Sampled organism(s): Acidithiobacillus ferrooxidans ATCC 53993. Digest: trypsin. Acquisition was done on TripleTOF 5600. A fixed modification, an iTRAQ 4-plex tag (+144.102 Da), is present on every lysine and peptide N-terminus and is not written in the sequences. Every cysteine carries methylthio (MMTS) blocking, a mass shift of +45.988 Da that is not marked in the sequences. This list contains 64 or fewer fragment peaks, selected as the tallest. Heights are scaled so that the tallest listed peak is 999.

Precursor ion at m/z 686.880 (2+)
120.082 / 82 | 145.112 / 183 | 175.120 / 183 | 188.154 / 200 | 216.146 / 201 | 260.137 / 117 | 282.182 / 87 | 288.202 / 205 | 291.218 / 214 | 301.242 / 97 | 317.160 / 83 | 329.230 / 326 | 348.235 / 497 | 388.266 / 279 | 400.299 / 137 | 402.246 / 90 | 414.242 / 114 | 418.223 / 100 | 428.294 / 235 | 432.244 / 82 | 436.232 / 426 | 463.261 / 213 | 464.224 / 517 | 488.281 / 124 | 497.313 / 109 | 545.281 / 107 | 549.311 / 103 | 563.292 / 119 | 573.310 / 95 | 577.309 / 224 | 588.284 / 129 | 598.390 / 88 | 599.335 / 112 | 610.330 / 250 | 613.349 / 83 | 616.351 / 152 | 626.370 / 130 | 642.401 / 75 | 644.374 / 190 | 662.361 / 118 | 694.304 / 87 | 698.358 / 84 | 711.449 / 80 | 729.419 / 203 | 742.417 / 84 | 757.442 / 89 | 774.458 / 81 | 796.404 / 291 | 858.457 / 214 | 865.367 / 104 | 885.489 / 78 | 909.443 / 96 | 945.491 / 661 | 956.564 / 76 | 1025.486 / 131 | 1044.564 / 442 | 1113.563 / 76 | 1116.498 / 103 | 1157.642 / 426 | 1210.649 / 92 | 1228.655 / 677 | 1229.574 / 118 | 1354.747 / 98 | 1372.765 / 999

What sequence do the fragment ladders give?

The precursor at m/z 686.880 with charge 2+ has a neutral mass of 1371.745 Da.

y ladder, read from the C-terminal end, beginning with water plus a proton (19.018):
y1 175.120: +156.102 = R
y2 288.202: +113.082 = L/I
y4 488.281: +200.079 = tentatively A + E, order unknown
y5 616.351: +128.070 = Q
y6 729.419: +113.068 = L/I
y7 858.457: +129.038 = E
y8 945.491: +87.034 = S
y9 1044.564: +99.073 = V
y10 1157.642: +113.078 = L/I
Step from the last y ion to MH+: 215.11 = A with the terminal +144.10

The b series is read from the N-terminus and starts from a proton (1.007):
b1 216.146: +215.139 = A with the terminal +144.10
b2 329.230: +113.084 = L/I
b3 428.294: +99.064 = V
b5 644.374: +216.080 = tentatively D + T, or E + S, order unknown
b? 956.564: +312.190 = a gap consistent with R + R
Step from the last b ion to MH+ less water: 398.18 = unidentified residues

Between the cleavages of b 956.564 and y 488.281, by the precursor mass: 71.08 = A
Between the cleavages of b 956.564 and y 288.202, by the precursor mass: 128.99 = E

We match the spectrum to ALVSELQAELR, calculated mass 1371.784 Da. The mass differences alone cannot distinguish L from I.

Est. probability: 90%
Matched peaks:
| m/z | ion |
|---|---|
| 175.120 | y1 |
| 188.154 | a1 |
| 216.146 | b1 |
| 288.202 | y2 |
| 329.230 | b2 |
| 400.299 | a3 |
| 428.294 | b3 |
| 488.281 | y4 |
| 497.313 | b4-H2O |
| 616.351 | y5 |
| 626.370 | b5-H2O |
| 644.374 | b5 |
| 729.419 | y6 |
| 858.457 | y7 |
| 945.491 | y8 |
| 956.564 | b8 |
| 1044.564 | y9 |
| 1157.642 | y10 |